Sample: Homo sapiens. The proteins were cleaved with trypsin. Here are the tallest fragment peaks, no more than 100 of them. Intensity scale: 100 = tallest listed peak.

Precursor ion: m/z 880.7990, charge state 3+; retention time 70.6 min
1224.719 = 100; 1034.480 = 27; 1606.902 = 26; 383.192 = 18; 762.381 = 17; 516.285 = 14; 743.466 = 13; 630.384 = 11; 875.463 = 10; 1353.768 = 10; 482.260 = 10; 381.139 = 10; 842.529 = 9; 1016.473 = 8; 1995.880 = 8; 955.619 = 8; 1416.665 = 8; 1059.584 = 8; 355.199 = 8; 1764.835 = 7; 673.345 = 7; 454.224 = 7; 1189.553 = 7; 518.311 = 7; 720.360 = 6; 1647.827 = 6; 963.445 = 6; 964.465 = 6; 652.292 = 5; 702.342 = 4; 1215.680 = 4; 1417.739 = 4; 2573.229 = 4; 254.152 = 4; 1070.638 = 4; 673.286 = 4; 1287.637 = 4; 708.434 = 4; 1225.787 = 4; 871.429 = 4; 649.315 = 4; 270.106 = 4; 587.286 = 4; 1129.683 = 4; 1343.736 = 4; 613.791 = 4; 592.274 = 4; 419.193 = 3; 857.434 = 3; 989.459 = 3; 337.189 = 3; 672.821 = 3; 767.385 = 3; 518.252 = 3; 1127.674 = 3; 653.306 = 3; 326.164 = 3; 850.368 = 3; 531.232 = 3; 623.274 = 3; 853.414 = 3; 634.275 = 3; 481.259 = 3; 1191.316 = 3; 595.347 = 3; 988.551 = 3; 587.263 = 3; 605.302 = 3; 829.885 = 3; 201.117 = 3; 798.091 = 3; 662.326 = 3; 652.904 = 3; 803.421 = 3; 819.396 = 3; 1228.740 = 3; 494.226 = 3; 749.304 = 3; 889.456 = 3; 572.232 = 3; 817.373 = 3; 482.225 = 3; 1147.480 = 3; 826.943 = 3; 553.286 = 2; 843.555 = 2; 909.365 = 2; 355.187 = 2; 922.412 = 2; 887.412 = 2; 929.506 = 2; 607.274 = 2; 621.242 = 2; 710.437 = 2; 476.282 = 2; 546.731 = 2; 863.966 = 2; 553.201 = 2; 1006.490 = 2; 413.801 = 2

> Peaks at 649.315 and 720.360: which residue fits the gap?
A difference of 71.045 is observed; it matches alanine (A), residue mass 71.037.

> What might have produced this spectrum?
* ITFTGEADQAPGVEPGDIVLLLQEK 99%

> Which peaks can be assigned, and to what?
PGV internal 254.152
PGVE internal 383.192
PGDIV internal 482.260
PGDIVL internal 595.347
y_5 630.384
b_6 649.315
b_7-H2O 702.342
b_7 720.360
y_6 743.466
b_8-H2O 817.373
y_7 842.529
y_8 955.619
b_9 963.445
a_10 1006.490
b_10-H2O 1016.473
b_10 1034.480
y_9 1070.638
y_10 1127.674
y_11 1224.719
b_13 1287.637
y_12 1353.768
b_14 1416.665
y_15 1606.902

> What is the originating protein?
DnaJ homolog subfamily A member 2 (DNAJA2, O60884), residues 231 to 255.

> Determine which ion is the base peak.
Identity of m/z 1224.719: y_11 - the last 11 residues (PGDIVLLLQEK), charge 1+.

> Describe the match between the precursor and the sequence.
The mass error is +2.2 ppm, as the calculated m/z is 880.7971.